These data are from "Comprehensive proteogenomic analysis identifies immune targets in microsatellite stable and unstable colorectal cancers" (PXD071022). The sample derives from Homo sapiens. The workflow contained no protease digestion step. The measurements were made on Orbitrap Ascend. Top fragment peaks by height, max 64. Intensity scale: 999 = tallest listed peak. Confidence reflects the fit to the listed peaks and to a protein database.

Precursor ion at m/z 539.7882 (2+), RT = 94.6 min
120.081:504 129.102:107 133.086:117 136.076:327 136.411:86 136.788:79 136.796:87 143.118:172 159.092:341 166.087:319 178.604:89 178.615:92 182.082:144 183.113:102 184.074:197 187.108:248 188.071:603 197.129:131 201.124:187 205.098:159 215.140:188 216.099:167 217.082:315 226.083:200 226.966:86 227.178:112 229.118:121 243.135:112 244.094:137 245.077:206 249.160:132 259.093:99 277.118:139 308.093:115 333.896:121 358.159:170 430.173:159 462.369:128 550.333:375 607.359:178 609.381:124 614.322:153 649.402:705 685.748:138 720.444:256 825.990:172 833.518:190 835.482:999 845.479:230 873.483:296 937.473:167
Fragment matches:
136.076 imm Y
159.092 imm W
182.082 y1
216.099 a2
226.083 b2-H2O
244.094 b2
430.173 b3
550.333 y4
649.402 y5
835.482 y6
What it could be:
- NEWVVRLY (near certain, 98%)
Modifications: none; Elemental formula: C51H75N13O13; Monoisotopic mass: 1077.5607 Da; Mass error: +1.0 ppm; Organism: Homo sapiens; Measured neutral mass: 1077.562 Da